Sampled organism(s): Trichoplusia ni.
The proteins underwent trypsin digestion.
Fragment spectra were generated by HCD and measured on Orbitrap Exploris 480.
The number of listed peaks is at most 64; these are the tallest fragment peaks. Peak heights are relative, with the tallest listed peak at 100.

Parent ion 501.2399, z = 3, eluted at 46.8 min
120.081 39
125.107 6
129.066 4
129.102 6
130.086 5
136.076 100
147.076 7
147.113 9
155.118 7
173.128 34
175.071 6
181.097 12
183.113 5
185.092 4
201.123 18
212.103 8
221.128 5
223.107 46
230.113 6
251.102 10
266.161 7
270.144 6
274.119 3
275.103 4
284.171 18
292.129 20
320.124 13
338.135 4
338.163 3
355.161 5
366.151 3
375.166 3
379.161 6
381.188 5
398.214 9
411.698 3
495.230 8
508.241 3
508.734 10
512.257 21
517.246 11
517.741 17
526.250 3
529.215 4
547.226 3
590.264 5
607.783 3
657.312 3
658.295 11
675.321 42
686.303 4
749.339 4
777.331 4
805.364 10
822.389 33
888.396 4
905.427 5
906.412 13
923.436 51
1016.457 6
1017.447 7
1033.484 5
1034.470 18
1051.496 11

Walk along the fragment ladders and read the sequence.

Precursor record: m/z 501.2399 | charge 3+ | neutral mass 1500.698 Da.

y series (read from the C-terminus; start 19.018, water plus a proton):
y1 147.113: +128.095 = K
y2 284.171: +137.058 = H
y3 398.214: +114.043 = N
y4 512.257: +114.043 = N
y5 675.321: +163.064 = Y
y6 822.389: +147.068 = F
y7 923.436: +101.047 = T
y8 1051.496: +128.060 = Q
Step from the last y ion to MH+: 450.21 = a gap that this step does not resolve

What the steps support is {450.21}QTFYNNHK; they leave the rest open.

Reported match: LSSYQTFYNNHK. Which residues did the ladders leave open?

LSSY accounts for the 450.21 gap (calc. 450.211).
The peptide's calculated mass is 1500.700 Da.

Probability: 0.99
Annotation: 147.11 [y1 +K] | 284.17 [y2 +H] | 398.21 [y3 +N] | 512.26 [y4 +N] | 675.32 [y5 +Y] | 338.16 [y5++] | 822.39 [y6 +F] | 411.70 [y6++] | 923.44 [y7 +T] | 1051.50 [y8 +Q] | 526.25 [y8++] | 607.78 [y9++ +Y] | 201.12 [b2 +LS] | 129.10 [y1-H2O] | 130.09 [y1-NH3] | 266.16 [y2-H2O] | 381.19 [y3-NH3] | 658.30 [y5-NH3] | 805.36 [y6-NH3] | 905.43 [y7-H2O] | 906.41 [y7-NH3] | 1033.48 [y8-H2O] | 1034.47 [y8-NH3] | 517.25 [y8-H2O++] | 517.74 [y8-NH3++] | 686.30 [y11-NH3++] | 183.11 [b2-H2O] | 270.14 [b3-H2O] | 173.13 [a2] | 147.08 [int SS-CO] | 175.07 [int SS] | 212.10 [int QT-H2O] | 223.11 [int SY-CO] | 230.11 [int QT] | 251.10 [int SY] | 292.13 [int YQ] | 320.12 [int SSY-H2O] | 338.14 [int SSY] | 366.15 [int NNH] | 379.16 [int SYQ] | 529.22 [int YNNH] | 120.08 [F immonium] | 136.08 [Y immonium]